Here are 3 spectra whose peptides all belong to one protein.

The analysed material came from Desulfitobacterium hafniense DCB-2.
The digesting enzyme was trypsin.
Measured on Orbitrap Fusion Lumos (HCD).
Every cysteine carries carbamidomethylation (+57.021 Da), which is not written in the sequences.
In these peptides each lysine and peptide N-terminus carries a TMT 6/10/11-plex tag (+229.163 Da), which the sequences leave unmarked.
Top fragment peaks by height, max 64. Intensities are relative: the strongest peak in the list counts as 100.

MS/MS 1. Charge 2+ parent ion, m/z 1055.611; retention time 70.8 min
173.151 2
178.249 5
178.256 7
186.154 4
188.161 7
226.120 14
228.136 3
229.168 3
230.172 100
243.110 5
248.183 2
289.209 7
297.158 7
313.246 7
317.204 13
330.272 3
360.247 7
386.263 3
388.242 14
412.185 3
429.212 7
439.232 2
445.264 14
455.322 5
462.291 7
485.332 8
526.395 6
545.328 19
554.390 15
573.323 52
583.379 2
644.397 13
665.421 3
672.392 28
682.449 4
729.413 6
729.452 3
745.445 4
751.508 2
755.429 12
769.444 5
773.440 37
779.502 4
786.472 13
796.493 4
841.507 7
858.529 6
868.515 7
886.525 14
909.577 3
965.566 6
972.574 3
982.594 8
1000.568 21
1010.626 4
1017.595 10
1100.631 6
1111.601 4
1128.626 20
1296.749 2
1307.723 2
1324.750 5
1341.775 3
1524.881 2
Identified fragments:
m/z 429.212: y4
m/z 786.472: y5
m/z 982.594: y7
m/z 317.204: b1
m/z 388.242: b2
m/z 445.264: b3
m/z 573.323: b4
m/z 672.392: b5
m/z 773.440: b6
m/z 886.525: b7
m/z 1000.568: b8
m/z 1128.626: b9
m/z 1324.750: b11
m/z 841.507: b12²⁺
m/z 412.185: y4-NH3
m/z 965.566: y7-NH3
m/z 755.429: b6-H2O
m/z 868.515: b7-H2O
m/z 1111.601: b9-NH3
m/z 1307.723: b11-NH3
m/z 289.209: a1
m/z 360.247: a2
m/z 545.328: a4
m/z 644.397: a5
m/z 745.445: a6
m/z 858.529: a7
m/z 972.574: a8
m/z 1100.631: a9
m/z 1296.749: a11
m/z 226.120: internal-QP
m/z 228.136: internal-QV
m/z 243.110: internal-NQ
m/z 297.158: internal-PQA
m/z 439.232: internal-NQPV
m/z 455.322: internal-KP
m/z 554.390: internal-PVK
m/z 583.379: internal-KPQ
m/z 682.449: internal-QPVK
m/z 779.502: internal-PVKPQ
m/z 230.172: tag ion
Leading candidate: SAGQVTINQPVKPQAN
ID confidence: 0.99

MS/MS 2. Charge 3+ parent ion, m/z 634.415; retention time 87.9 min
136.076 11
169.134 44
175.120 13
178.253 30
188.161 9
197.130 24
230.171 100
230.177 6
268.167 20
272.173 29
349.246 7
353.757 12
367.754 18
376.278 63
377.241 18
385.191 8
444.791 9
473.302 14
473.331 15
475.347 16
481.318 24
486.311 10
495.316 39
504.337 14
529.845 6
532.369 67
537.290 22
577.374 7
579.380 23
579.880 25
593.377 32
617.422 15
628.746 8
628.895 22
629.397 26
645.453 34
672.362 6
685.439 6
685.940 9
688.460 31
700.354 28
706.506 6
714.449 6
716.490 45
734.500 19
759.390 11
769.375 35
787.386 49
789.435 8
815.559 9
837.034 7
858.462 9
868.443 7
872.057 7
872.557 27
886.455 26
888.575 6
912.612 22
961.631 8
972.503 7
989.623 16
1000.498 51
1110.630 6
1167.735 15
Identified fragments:
m/z 376.278: y1
m/z 475.347: y2
m/z 532.369: y3
m/z 645.453: y4
m/z 716.490: y5
m/z 815.559: y6
m/z 912.612: y7
m/z 1167.735: y10
m/z 377.241: b1
m/z 734.500: b2
m/z 367.754: b2²⁺
m/z 888.575: b4
m/z 444.791: b4²⁺
m/z 989.623: b5
m/z 495.316: b5²⁺
m/z 593.377: b7²⁺
m/z 628.895: b8²⁺
m/z 685.439: b9²⁺
m/z 486.311: b5-H2O²⁺
m/z 349.246: a1
m/z 706.506: a2
m/z 961.631: a5
m/z 268.167: internal-PVA
m/z 230.171: tag ion
m/z 629.397: b8²⁺ M+1
m/z 685.940: b9²⁺ M+1
Leading candidate: FKPGTPVALGVK
ID confidence: 0.99

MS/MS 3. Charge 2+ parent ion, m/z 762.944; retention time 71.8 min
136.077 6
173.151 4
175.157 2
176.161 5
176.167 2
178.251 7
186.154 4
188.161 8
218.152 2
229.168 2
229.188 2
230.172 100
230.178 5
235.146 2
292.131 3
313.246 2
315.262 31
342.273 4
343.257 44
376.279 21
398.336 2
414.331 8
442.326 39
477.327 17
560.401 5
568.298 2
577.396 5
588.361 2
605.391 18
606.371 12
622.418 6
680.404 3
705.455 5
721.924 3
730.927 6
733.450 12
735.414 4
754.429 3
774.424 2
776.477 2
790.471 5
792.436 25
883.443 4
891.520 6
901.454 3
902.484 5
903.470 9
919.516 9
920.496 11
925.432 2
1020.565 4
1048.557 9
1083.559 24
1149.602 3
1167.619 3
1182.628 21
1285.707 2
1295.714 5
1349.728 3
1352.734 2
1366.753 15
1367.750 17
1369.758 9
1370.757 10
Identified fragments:
m/z 376.279: y1
m/z 477.327: y2
m/z 606.371: y3
m/z 735.414: y4
m/z 792.436: y5
m/z 920.496: y6
m/z 1083.559: y7
m/z 1182.628: y8
m/z 343.257: b1
m/z 442.326: b2
m/z 605.391: b3
m/z 733.450: b4
m/z 790.471: b5
m/z 919.516: b6
m/z 1048.557: b7
m/z 1149.602: b8
m/z 588.361: y3-H2O
m/z 774.424: y5-H2O
m/z 903.470: y6-NH3
m/z 902.484: b6-NH3
m/z 315.262: a1
m/z 414.331: a2
m/z 577.396: a3
m/z 705.455: a4
m/z 891.520: a6
m/z 1020.565: a7
m/z 754.429: precursor-NH3²⁺
m/z 292.131: internal-YQ
m/z 136.077: Y immonium
m/z 230.172: tag ion
Leading candidate: IVYQGEETK
ID confidence: 0.99

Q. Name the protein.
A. Molybdopterin molybdenumtransferase (Dhaf_4098, B8FTL5).

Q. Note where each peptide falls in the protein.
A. SAGQVTINQPVKPQAN (117-132), IVYQGEETK (133-141), FKPGTPVALGVK (275-286).

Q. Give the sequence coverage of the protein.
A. Of the 404 residues in the protein, the peptides cover 37, or 9%.